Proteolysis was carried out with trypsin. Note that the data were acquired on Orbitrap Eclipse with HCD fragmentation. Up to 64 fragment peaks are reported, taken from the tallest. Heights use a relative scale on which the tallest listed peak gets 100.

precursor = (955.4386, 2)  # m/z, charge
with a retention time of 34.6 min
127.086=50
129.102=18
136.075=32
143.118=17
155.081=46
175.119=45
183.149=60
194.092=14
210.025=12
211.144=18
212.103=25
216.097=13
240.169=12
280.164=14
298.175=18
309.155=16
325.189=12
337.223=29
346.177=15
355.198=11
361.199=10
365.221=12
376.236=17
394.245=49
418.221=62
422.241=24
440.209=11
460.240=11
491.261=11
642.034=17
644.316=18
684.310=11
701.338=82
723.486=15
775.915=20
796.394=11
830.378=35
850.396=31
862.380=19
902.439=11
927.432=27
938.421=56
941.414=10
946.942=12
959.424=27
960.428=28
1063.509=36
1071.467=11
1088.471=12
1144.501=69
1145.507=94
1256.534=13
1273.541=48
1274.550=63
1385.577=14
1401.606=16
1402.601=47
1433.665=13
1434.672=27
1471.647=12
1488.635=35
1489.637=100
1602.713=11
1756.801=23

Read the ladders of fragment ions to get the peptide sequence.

The precursor has m/z 955.4386 and charge 2+, which gives a neutral mass of 1908.863 Da.

Here is the y series, read from the C-terminus and starting from water plus a proton (19.018):
y1 175.119: +156.101 = R
y2 361.199: +186.080 = W
y3 418.221: +57.022 = G
y5 644.316: +226.095 = a mass that would fit E + P
y6 701.338: +57.022 = G
y7 830.378: +129.040 = E
y8 959.424: +129.046 = E
y10 1144.501: +185.077 = a mass that would fit A + N, or G + Q
y11 1273.541: +129.040 = E
y12 1401.606: +128.065 = Q
y13 1488.635: +87.029 = S
End of the y ladder to MH+: 421.23 = a gap, left open

Reading the b ions from the N-terminus, with a proton (1.007) as the start:
b2 155.081: +154.074 = a mass that would fit G + P
b3 212.103: +57.022 = G
b4 309.155: +97.052 = P
b5 422.241: +113.086 = L/I

The steps fix {154.074}GPLSQE{185.077}EEG{226.095}GWR, where a mass stands for residues that they leave open. Any L could be I.

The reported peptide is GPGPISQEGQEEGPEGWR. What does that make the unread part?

154.074 = GP (calculated 154.074)
185.077 = GQ (calculated 185.080)
226.095 = PE (calculated 226.095)
Calculated mass 1908.860 Da; observed 1908.863 Da.

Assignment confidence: secure
Peaks accounted for: y10 13C = 1145.507; y6 = 701.338; y10 = 1144.501; y11 13C = 1274.550; y3 = 418.221; a2 = 127.086; a5 = 394.245; y11 = 1273.541; b2 = 155.081; y1 = 175.119; y7 = 830.378; y13 = 1488.635; y8 13C = 960.428; y8 = 959.424; b3 = 212.103; b5 = 422.241; y5 = 644.316; internal-PIS = 298.175; y12 = 1401.606; b4 = 309.155; internal-PIS-H2O = 280.164; b3-H2O = 194.092; internal-PGPI = 365.221; y6-NH3 = 684.310; internal-GPIS = 355.198; b6-H2O = 491.261; y8-H2O = 941.414; y2 = 361.199